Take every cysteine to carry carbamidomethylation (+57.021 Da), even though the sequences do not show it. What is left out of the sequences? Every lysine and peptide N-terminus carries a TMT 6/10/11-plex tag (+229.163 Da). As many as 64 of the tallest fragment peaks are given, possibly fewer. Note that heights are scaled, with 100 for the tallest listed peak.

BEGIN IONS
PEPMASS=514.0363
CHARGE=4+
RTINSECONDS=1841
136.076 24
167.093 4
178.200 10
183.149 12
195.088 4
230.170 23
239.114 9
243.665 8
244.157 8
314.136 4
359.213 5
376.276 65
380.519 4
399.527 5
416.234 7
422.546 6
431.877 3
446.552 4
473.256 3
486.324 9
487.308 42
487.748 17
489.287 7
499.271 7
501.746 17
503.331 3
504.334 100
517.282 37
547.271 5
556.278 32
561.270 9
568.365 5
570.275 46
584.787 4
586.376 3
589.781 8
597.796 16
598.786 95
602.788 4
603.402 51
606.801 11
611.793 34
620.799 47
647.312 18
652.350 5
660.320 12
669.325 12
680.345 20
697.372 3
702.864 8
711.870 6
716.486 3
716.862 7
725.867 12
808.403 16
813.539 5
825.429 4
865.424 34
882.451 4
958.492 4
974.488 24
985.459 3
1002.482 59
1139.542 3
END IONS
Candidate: EGTYQGHHTPIVQK 99%
Modifications: only the fixed ones; Formula: C86[13C]8H147N23[15N]2O26; Calculated mass: 2052.1158 Da; Intensity explained: 72%; Cleavages seen: 13 of 13; Order taken from the database: none
Ion assignments:
m/z 376.276: y1
m/z 504.334: y2
m/z 603.402: y3
m/z 716.486: y4
m/z 813.539: y5
m/z 359.213: b1
m/z 416.234: b2
m/z 517.282: b3
m/z 680.345: b4
m/z 808.403: b5
m/z 865.424: b6
m/z 1002.482: b7
m/z 501.746: b7(2+)
m/z 1139.542: b8
m/z 570.275: b8(2+)
m/z 380.519: b8(3+)
m/z 620.799: b9(2+)
m/z 669.325: b10(2+)
m/z 446.552: b10(3+)
m/z 725.867: b11(2+)
m/z 486.324: y2-H2O
m/z 487.308: y2-NH3
m/z 244.157: y2-NH3(2+)
m/z 586.376: y3-NH3
m/z 499.271: b3-H2O
m/z 985.459: b7-NH3
m/z 561.270: b8-H2O(2+)
m/z 611.793: b9-H2O(2+)
m/z 660.320: b10-H2O(2+)
m/z 716.862: b11-H2O(2+)
m/z 489.287: a3
m/z 652.350: a4
m/z 974.488: a7
m/z 167.093: internal GH-CO
m/z 195.088: internal GH
m/z 239.114: internal HT
m/z 136.076: immonium Y
m/z 230.170: cleaved tag

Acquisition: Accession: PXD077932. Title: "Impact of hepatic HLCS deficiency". Sample origin: Mus musculus. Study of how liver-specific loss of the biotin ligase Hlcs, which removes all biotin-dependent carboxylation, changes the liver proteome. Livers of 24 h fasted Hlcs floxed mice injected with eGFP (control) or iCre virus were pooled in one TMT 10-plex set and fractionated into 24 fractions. Experimental condition: run type: fraction series; material: liver; genotype: Hlcs floxed; time: 24 h fasted; tmt mix: eGFP-injected control and iCre-injected Hlcs liver knockout; fraction: 13. The sample was digested using trypsin. Run on Orbitrap Fusion Lumos, fragmented with HCD.